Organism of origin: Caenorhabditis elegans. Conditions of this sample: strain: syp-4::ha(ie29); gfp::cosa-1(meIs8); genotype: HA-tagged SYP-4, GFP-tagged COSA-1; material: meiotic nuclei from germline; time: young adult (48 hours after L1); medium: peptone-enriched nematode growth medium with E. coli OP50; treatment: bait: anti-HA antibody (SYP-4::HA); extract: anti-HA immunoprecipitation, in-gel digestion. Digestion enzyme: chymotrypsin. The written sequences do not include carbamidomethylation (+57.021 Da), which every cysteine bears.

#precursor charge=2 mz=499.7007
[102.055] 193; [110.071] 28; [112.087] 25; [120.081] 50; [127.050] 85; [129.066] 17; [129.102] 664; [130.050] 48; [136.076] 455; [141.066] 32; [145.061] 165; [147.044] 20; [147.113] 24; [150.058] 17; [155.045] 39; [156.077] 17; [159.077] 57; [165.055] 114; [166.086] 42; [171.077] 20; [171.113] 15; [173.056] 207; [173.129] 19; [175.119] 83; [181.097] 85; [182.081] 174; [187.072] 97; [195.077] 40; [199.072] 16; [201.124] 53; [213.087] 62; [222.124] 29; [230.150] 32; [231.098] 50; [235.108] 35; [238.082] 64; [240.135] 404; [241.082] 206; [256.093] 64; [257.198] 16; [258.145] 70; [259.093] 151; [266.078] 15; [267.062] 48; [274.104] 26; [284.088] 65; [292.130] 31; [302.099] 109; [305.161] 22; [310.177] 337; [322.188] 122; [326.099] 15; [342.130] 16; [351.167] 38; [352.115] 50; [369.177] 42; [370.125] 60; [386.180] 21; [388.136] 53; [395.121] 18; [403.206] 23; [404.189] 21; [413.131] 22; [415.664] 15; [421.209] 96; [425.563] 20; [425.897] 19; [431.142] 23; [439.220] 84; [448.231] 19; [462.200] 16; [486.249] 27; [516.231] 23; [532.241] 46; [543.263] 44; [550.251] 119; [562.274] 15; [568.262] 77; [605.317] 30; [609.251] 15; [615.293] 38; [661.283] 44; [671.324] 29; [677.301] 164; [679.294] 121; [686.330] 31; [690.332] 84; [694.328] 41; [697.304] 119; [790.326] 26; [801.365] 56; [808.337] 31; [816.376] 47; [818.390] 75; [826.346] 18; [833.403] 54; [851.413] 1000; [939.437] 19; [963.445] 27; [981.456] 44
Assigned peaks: 182.081 = y1 +Y; 310.177 = y2 +K; 439.220 = y3 +E; 568.262 = y4 +E; 697.304 = y5 +E; 826.346 = y6 +E; 173.056 = b2 +DG; 302.099 = b3 +E; 431.142 = b4 +E; 421.209 = y3-18; 550.251 = y4-18; 679.294 = y5-18; 808.337 = y6-18; 155.045 = b2-18; 284.088 = b3-18; 413.131 = b4-18; 145.061 = a2; 274.104 = a3; 370.125 = int EEE-18; 388.136 = int EEE; 516.231 = int EEEK; 102.055 = immonium E; 136.076 = immonium Y
Rank 1: DGEEEEKY
ID confidence: high, 99%
PTMs: none | Elemental formula: C41H59N9O20 | Share of listed intensity explained: 33% | Backbone bonds with an ion: 6 of 7 | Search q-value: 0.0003 | Species: Caenorhabditis elegans